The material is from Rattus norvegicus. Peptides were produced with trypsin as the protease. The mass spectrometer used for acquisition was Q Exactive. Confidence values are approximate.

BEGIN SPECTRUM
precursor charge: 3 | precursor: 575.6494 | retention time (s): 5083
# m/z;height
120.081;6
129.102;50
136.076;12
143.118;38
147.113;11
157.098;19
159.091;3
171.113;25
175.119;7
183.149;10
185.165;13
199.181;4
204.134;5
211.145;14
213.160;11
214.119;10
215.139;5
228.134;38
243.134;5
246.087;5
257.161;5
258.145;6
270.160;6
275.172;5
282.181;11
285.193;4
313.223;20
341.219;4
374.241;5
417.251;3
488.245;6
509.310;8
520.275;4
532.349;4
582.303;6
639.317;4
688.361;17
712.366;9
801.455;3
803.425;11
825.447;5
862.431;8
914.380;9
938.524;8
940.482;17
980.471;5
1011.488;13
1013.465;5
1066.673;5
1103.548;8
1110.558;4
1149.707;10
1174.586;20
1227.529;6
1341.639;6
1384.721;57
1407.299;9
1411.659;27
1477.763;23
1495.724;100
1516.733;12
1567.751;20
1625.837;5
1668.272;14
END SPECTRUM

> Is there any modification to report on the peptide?
No, there is none to report.

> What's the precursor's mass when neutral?
With 1.00728 as the proton mass, (m/z − 1.00728) × 3 = 1723.926 Da.

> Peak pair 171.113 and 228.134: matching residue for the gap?
Difference 57.021, in line with glycine (G) (residue mass 57.021).

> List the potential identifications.
VAGIPLAYHSVQDVQK
Conf.: 99%

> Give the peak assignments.
129.102 y1-H2O | 136.076 Imm-Y | 143.118 a2 | 147.113 y1 | 171.113 b2 | 228.134 b3 | 257.161 y2-H2O | 258.145 y2-NH3 | 275.172 y2 | 282.181 int(PLA) | 313.223 a4 | 341.219 b4 | 374.241 y3 | 582.303 int(PLAYH) | 803.425 y7 | 940.482 y8 | 1103.548 y9 | 1174.586 y10 | 1384.721 y12

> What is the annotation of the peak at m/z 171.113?
What appears at m/z 171.113 is b2, namely the first 2 residues (VA), charge 1+.

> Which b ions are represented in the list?
b2, b3 and b4.

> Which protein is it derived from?
ADP-ribosylhydrolase ARH3 (Adprs, F7FP45), residues 163 to 178.

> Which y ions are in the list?
y1, y2, y3, y7, y8, y9, y10 and y12.